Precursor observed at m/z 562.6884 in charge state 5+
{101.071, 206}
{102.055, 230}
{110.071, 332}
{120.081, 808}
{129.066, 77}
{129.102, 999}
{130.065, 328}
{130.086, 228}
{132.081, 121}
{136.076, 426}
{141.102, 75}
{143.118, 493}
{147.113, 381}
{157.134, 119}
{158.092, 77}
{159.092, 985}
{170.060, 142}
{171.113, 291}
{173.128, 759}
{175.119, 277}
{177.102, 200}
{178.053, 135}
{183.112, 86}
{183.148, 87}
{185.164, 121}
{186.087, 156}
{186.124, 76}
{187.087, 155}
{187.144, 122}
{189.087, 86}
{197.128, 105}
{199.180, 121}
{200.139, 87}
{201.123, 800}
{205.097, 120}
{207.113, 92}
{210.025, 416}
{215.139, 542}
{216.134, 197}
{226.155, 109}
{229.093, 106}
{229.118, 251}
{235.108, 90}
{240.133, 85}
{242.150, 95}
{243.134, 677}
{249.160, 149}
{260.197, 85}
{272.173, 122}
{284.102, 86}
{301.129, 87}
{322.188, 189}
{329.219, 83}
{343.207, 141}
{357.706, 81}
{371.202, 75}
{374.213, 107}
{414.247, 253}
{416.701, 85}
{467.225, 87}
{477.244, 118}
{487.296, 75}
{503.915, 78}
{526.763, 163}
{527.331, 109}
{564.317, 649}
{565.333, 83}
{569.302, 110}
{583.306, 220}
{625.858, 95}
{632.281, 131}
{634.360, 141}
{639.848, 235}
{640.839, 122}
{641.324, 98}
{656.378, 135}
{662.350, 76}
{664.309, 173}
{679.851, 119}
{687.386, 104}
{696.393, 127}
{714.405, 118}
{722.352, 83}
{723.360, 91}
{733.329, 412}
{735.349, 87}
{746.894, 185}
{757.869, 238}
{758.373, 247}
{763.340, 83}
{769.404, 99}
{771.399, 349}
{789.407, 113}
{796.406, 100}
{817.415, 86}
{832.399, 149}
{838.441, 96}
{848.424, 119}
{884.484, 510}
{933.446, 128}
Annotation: imm(H) = 110.07, y1-H2O+ = 129.10, y1-NH3+ = 130.09, y1+ = 147.11, imm(W) = 159.09, y3-H2O++ = 177.10, b2+ = 216.13, b3+ = 329.22, y3+ = 371.20, y7++ = 416.70, y8++ = 467.23, b10++ = 526.76, b11++ = 583.31, y5+ = 632.28, b12++ = 639.85, b13-H2O++ = 687.39, b13++ = 696.39, y6+ = 733.33, y7+ = 832.40, y8+ = 933.45
Sequence: SKIVGAPM[Oxidation]HDLLLWNNATVTTC[Carbamidomethyl]HSK
Conf.: almost certain
Chemical formula: C122H197N35O37S2; Mass error: +0.2 ppm; Matched intensity: 26%; Bonds covered: 12 of 24; Protein match: C-1-tetrahydrofolate synthase, cytoplasmic (MTHFD1, P11586); Residues: 174-198; Organism: Homo sapiens; Stretches of unproven order: S1-K2, V4-D10, W14-A17, T21-C22, H23-S24

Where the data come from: The specimen is from Homo sapiens. Sample conditions: strain: primary erythroid progenitor (CFU-E) cells; material: whole cell lysate; clinical group: healthy donor; treatment: unstimulated, growth factor deprived; method: label-free LC-MS/MS, Q Exactive. Enzyme: trypsin. Fragmentation technique: HCD.